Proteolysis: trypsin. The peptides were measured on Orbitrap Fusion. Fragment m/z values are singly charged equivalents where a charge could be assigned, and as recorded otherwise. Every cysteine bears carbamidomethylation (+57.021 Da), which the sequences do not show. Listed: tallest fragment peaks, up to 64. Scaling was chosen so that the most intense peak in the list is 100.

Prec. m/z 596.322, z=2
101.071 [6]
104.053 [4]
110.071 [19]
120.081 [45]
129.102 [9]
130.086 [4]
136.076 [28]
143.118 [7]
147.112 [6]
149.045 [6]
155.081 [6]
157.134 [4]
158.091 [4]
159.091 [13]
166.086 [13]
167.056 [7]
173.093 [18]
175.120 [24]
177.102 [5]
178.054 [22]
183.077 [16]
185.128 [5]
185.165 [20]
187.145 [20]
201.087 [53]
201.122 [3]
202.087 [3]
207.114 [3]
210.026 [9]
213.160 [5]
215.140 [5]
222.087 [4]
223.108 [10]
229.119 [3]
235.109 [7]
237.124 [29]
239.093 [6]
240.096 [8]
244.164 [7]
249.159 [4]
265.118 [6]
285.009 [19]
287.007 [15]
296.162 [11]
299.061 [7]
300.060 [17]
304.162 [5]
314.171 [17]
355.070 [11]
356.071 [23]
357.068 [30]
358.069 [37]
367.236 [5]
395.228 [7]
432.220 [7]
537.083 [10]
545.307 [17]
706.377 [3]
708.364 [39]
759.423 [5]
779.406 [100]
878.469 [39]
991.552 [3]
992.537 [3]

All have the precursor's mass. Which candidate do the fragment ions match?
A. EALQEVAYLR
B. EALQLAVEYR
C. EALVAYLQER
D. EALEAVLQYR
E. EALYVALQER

EALVAYLQER (C). Matched b and y ion counts: 5 for A, 5 for B, 10 for C, 5 for D and 8 for E.

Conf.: 99%
Annotated peaks: 101.071 (Imm-Q); 136.076 (Imm-Y); 157.134 (int AL-CO); 158.091 (y1-NH3); 173.093 (a2); 175.120 (y1); 183.077 (b2-H2O); 185.128 (int AL); 185.165 (int LV-CO); 201.087 (b2); 207.114 (int AY-CO); 213.160 (int LV); 235.109 (int AY); 296.162 (b3-H2O); 304.162 (y2); 314.171 (b3); 395.228 (b4-H2O); 432.220 (y3); 545.307 (y4); 708.364 (y5); 779.406 (y6); 878.469 (y7); 991.552 (y8)